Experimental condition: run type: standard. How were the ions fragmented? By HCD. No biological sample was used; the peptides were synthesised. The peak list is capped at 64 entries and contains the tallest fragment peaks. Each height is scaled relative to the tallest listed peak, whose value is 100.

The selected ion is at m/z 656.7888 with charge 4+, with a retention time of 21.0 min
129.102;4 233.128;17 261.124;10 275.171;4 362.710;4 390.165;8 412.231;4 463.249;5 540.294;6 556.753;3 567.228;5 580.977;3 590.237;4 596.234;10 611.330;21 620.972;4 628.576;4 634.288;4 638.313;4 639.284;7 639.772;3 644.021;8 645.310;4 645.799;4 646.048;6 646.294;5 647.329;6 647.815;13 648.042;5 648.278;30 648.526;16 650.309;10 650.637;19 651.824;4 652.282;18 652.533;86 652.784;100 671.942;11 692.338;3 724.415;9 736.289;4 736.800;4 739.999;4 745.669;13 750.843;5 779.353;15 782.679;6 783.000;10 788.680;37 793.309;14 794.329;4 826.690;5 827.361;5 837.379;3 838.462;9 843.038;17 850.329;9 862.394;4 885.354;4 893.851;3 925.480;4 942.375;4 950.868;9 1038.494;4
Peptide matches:
1. PYEC(+57.02)SEC(+57.02)GRAFNNNSNLAQHQK, 99%
PTMs: carbamidomethylation on C4 and carbamidomethylation on C7
Formula: C107H162N36O38S2
Theoretical neutral mass: 2623.1292 Da
Error: -1.2 ppm
Bond coverage: 13 of 21
Interpreted peaks: y2 = 275.171; y3 = 412.231; y4 = 540.294; y5 = 611.330; y6 = 724.415; y6++ = 362.710; y7 = 838.462; y8 = 925.480; y8++ = 463.249; y19+++ = 745.669; y20+++ = 788.680; y21+++ = 843.038; b2 = 261.124; b3 = 390.165; b12++ = 736.289; b13++ = 793.309; b14++ = 850.329; b15++ = 893.851; b16++ = 950.868; b21+++ = 826.690; y1-H2O = 129.102; b16-NH3++ = 942.375; a2 = 233.128; prec-H2O++++ = 652.282; prec-NH3++++ = 652.533; prec-NH3++++ isotope = 652.784